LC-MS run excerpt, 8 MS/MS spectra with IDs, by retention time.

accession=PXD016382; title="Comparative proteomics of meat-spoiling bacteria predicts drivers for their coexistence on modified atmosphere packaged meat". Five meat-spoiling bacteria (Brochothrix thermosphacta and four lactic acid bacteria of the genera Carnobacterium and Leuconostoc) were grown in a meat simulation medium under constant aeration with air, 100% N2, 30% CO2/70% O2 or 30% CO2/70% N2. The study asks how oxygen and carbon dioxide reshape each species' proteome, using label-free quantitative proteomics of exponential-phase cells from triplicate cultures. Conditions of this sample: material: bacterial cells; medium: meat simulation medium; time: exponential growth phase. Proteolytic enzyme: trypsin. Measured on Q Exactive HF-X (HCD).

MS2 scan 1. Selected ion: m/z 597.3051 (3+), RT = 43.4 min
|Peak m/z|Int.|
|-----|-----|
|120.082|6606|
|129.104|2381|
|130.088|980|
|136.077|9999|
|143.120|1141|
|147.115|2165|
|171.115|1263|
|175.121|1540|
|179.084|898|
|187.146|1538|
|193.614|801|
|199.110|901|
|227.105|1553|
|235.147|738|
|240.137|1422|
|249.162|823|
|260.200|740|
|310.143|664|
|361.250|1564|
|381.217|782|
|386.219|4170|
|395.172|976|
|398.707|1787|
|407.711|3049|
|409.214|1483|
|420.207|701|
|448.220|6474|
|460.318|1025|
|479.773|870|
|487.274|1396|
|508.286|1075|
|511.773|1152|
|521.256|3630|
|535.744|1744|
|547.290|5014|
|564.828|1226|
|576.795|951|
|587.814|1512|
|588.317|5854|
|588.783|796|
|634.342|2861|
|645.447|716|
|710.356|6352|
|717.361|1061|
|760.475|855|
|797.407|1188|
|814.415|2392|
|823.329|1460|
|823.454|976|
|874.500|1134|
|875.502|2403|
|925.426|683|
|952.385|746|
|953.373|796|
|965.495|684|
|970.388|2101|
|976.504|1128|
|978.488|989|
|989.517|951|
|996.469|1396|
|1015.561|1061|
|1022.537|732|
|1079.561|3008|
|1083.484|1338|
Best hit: EKIGVMFGNPETTPGGR
Assignment confidence: 0.90
Mods: none | Elemental formula: C77H124N22O25S | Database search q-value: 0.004 | Precursor neutral mass: 1788.893 Da
Marked peaks: imm F (120.082) | y1 (175.121) | y4(2+) (193.614) | b2-H2O (240.137) | y4 (386.219) | y8-H2O(2+) (398.707) | y8(2+) (407.711) | y6 (588.317) | y7 (717.361) | y8 (814.415) | b9 (976.504)
Likely co-fragmented peptide: QHEPDSEFLYVGSER [z=3] - b3 (395.172) | y4 (448.220) | y5 (547.290) | y6 (710.356) | b7 (823.329) | b9 (1083.484)

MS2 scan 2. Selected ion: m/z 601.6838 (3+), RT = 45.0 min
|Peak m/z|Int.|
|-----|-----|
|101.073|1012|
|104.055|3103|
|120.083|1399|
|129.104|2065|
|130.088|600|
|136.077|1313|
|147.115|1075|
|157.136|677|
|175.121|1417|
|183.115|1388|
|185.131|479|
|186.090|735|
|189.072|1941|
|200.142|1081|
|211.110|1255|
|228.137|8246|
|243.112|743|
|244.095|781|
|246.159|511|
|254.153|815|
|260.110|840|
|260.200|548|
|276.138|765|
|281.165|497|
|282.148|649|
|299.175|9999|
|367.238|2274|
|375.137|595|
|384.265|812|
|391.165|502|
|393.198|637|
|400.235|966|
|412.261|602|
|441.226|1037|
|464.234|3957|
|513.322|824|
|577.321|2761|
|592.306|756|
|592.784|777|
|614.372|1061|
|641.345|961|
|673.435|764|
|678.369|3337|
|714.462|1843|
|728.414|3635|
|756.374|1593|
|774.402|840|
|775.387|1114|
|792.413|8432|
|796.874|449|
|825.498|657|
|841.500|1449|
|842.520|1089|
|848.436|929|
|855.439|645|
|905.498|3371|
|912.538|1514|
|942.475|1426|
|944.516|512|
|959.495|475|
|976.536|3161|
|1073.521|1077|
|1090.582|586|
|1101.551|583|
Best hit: IKNGAYSNLQLNQVIK
Assignment confidence: 0.90
Mods: none | Elemental formula: C80H135N23O24 | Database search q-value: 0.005 | Precursor neutral mass: 1802.030 Da
Marked peaks: imm Q (101.073) | y1-H2O (129.104) | y1-NH3 (130.088) | imm Y (136.077) | y1 (147.115) | y2 (260.200) | y6 (714.462) | y7-NH3 (825.498) | y7 (842.520) | b8 (848.436)
Likely co-fragmented peptide: LNALNTIAM(ox)AR [z=2] - y1 (175.121) | b2 (228.137) | y2 (246.159) | b3 (299.175) | y3 (393.198) | b4 (412.261) | y4 (464.234) | y5 (577.321) | y6 (678.369) | y7 (792.413) | y8 (905.498) | y9 (976.536) | y10 (1090.582)

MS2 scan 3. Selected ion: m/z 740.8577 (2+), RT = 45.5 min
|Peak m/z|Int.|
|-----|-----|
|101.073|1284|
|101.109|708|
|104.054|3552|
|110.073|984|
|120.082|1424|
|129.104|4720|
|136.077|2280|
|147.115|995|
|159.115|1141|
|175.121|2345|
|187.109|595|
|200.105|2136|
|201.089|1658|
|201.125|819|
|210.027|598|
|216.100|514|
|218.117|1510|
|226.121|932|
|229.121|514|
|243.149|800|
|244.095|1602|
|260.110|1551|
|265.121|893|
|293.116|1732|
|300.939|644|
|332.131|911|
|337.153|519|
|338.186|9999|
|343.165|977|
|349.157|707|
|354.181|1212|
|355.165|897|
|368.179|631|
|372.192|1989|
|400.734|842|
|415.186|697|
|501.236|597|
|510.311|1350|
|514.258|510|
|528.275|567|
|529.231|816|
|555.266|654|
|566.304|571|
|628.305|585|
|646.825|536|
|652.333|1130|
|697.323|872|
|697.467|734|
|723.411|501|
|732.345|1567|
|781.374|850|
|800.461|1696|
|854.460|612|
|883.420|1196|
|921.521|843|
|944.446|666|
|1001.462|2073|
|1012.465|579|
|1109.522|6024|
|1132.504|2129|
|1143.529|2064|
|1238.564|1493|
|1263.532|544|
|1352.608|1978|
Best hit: KNEPEWMLDYR
Assignment confidence: 0.99
Mods: none | Elemental formula: C66H97N17O20S | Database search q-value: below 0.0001 | Precursor neutral mass: 1479.701 Da
Marked peaks: a1 (101.109) | imm M (104.054) | imm Y (136.077) | y1 (175.121) | int LD-CO (201.125) | int NE-CO (216.100) | b2-NH3 (226.121) | int LD (229.121) | b2 (243.149) | int NE (244.095) | y2 (338.186) | b3-H2O (354.181) | b3-NH3 (355.165) | b3 (372.192) | y8(2+) (555.266) | y4 (566.304) | prec-NH3(2+) (732.345) | y6 (883.420) | y7 (1012.465) | y8 (1109.522) | b9 (1143.529) | y9 (1238.564) | y10 (1352.608)

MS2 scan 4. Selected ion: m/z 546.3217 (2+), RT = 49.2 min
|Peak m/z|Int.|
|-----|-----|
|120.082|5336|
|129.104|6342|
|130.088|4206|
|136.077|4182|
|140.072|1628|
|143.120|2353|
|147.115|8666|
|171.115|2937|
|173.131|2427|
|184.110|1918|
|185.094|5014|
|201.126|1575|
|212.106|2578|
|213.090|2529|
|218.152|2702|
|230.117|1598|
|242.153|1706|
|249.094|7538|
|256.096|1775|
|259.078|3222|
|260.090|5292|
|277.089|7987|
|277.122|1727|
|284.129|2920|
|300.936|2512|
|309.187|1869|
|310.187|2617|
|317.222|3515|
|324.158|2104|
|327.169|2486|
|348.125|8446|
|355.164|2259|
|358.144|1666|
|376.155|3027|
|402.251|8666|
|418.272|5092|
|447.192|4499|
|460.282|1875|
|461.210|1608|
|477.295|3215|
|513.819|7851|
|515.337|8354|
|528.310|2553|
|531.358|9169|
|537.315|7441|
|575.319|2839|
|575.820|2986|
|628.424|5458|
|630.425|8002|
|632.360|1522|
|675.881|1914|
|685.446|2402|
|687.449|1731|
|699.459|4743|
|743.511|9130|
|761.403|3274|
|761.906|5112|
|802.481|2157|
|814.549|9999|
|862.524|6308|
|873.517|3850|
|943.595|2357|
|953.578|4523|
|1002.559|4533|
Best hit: QTYAIIGLGR
Assignment confidence: 0.98
Mods: none | Elemental formula: C49H82N14O14 | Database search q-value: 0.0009 | Precursor neutral mass: 1090.629 Da
Marked peaks: imm Y (136.077) | b2-H2O (212.106) | b2-NH3 (213.090) | b2 (230.117) | b3-NH3 (376.155) | y4 (402.251) | b4-NH3 (447.192) | y5 (515.337) | prec-H2O(2+) (537.315) | y6 (628.424) | y7 (699.459) | y8 (862.524)
Likely co-fragmented peptide: M(ox)EALVLTGIK [z=2] - y1 (147.115) | b2 (277.089) | y3 (317.222) | b3 (348.125) | y4 (418.272) | b4 (461.210) | y5 (531.358) | y6 (630.425) | y7 (743.511) | y8 (814.549) | y9 (943.595)

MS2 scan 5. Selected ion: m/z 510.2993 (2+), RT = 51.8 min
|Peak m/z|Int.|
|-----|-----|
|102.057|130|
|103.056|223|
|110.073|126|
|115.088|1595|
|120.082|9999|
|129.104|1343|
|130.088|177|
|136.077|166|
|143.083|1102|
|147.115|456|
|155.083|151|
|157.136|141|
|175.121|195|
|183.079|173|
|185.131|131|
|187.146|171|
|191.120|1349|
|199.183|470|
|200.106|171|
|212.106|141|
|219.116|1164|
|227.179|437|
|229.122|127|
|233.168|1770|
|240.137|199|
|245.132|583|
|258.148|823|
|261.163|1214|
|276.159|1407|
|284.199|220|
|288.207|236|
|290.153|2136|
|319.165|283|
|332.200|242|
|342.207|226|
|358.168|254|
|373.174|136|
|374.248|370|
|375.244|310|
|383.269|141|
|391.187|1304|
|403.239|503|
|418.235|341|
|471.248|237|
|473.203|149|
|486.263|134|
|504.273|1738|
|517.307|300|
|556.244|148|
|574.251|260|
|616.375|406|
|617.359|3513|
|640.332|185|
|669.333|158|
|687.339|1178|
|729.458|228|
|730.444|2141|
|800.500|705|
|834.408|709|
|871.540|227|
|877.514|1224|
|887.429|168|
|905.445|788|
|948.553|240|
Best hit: AAFLIIDEK
Assignment confidence: 0.99
Mods: none | Elemental formula: C48H78N10O14 | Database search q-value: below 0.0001 | Precursor neutral mass: 1018.584 Da
Marked peaks: imm E (102.057) | a2 (115.088) | imm F (120.082) | y1-H2O (129.104) | y1-NH3 (130.088) | b2 (143.083) | y1 (147.115) | int AF-CO (191.120) | int LI-CO (199.183) | int AF (219.116) | int LI (227.179) | int ID (229.122) | int FL-CO (233.168) | y2-H2O (258.148) | int FL (261.163) | y2 (276.159) | b3 (290.153) | int AFL (332.200) | int IID (342.207) | int IDE (358.168) | y3-H2O (373.174) | int FLI (374.248) | a4 (375.244) | y3 (391.187) | b4 (403.239) | int IIDE (471.248) | y4-H2O (486.263) | y4 (504.273) | y5 (617.359) | y6 (730.444) | y7 (877.514) | y8 (948.553)

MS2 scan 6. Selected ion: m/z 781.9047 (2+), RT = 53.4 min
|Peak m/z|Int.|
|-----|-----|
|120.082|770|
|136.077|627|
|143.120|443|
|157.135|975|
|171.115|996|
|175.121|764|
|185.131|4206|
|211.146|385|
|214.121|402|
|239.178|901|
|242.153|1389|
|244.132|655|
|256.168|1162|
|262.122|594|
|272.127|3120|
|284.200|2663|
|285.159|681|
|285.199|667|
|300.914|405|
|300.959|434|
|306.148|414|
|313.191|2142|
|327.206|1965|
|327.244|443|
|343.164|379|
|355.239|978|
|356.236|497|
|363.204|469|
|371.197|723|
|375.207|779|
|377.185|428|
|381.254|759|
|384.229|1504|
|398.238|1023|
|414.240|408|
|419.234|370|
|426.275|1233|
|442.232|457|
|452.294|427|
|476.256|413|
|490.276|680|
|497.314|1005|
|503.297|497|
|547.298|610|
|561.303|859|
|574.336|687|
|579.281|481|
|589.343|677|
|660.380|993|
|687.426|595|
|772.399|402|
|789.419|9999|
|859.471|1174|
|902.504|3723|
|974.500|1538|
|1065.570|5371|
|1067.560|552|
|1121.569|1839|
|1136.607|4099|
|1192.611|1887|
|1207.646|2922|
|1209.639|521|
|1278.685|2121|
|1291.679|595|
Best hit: DGVVAFDGDIASLQR
Assignment confidence: 0.99
Mods: none | Elemental formula: C67H107N19O24 | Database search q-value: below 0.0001 | Precursor neutral mass: 1561.795 Da
Marked peaks: imm F (120.082) | y1 (175.121) | a3 (244.132) | b3 (272.127) | b4 (371.197) | a5 (414.240) | b5 (442.232) | y4 (503.297) | y5 (574.336) | y6 (687.426) | y8 (859.471) | y9 (974.500) | y10 (1121.569) | y11 (1192.611) | y12 (1291.679)
Likely co-fragmented peptide: IAVAAAYLPLSESTR [z=2] - b2 (185.131) | b3 (284.200) | b4 (355.239) | y3 (363.204) | b5 (426.275) | b6 (497.314) | y5 (579.281) | b7 (660.380) | y7 (789.419) | y8 (902.504) | y9 (1065.570) | y10 (1136.607) | y11 (1207.646) | y12 (1278.685)

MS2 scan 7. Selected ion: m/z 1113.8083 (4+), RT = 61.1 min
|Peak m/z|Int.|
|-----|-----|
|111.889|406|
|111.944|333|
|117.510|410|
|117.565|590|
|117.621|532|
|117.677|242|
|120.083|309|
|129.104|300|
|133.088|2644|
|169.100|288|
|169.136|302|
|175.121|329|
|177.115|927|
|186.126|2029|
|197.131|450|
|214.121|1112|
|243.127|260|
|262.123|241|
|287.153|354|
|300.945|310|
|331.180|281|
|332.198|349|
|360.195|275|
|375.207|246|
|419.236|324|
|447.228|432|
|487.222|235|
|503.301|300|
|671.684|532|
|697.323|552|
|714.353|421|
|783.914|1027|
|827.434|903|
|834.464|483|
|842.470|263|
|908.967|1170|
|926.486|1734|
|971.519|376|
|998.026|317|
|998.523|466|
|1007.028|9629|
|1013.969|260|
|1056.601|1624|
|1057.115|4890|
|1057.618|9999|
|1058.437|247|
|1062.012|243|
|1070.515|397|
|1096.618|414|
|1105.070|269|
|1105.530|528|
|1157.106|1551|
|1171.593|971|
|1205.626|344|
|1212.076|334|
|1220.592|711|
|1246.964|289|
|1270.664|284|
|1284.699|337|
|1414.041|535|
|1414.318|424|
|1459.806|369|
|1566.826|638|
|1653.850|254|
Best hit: NVGTDNIDFEAAKEFNFNISNVPVYSPNAIAEHSMIQLSR
Assignment confidence: 0.90
Mods: none | Elemental formula: C196H299N53O64S | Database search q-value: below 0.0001 | Precursor neutral mass: 4451.204 Da
Marked peaks: imm F (120.083) | int VP-CO (169.136) | y1 (175.121) | a2 (186.126) | int VP (197.131) | b2 (214.121) | int FN (262.123) | int PVY (360.195) | int FNI (375.207) | int PVYS (447.228) | b5 (487.222) | y4 (503.301) | y18(3+) (671.684) | b7-NH3 (697.323) | b7 (714.353) | y14(2+) (783.914) | y15(2+) (827.434) | y7 (834.464) | y16(2+) (908.967) | y8 (971.519) | y18-H2O(2+) (998.026) | y18-NH3(2+) (998.523) | y18(2+) (1007.028) | b18(2+) (1013.969) | b19-NH3(2+) (1062.012) | b19(2+) (1070.515) | y20-NH3(2+) (1105.070) | b20-NH3(2+) (1105.530) | y21(2+) (1157.106) | y10 (1171.593) | b22-NH3(2+) (1212.076) | b22(2+) (1220.592) | y33(3+) (1246.964) | y23(2+) (1270.664) | y11 (1284.699) | y14 (1566.826) | y15 (1653.850)

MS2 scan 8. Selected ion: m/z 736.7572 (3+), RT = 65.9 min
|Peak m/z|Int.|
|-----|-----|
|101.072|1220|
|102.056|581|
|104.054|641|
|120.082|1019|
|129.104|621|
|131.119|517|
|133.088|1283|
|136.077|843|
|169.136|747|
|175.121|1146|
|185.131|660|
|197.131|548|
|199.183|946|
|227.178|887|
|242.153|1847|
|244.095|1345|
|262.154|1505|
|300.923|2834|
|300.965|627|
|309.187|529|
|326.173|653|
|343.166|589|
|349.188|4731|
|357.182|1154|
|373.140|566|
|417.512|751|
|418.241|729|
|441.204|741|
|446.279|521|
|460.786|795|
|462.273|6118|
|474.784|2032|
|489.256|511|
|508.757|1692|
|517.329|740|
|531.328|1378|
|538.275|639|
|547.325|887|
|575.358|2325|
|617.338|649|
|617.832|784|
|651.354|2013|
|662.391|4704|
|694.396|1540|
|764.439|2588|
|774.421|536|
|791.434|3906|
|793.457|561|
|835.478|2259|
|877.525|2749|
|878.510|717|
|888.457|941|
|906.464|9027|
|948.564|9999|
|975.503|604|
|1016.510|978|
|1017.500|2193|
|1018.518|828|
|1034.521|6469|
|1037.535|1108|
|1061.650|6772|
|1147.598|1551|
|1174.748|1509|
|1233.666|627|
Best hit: IGTEHILLALLQDESILSSR
Assignment confidence: 0.99
Mods: none | Elemental formula: C97H166N26O32 | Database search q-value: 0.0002 | Precursor neutral mass: 2207.250 Da
Marked peaks: imm Q (101.072) | imm E (102.056) | y1 (175.121) | int LA (185.131) | int IL-CO (199.183) | int IL (227.178) | int LQ (242.153) | int QD (244.095) | y2 (262.154) | y3 (349.188) | int LQD (357.182) | int QDE (373.140) | y4 (462.273) | b9(2+) (474.784) | y9-H2O(2+) (508.757) | b10(2+) (531.328) | y5 (575.358) | b6 (651.354) | y6 (662.391) | b7 (764.439) | y7 (791.434) | b8 (877.525) | y8-H2O (888.457) | y8 (906.464) | b9 (948.564) | y9-H2O (1016.510) | y9-NH3 (1017.500) | y9 (1034.521) | b10 (1061.650)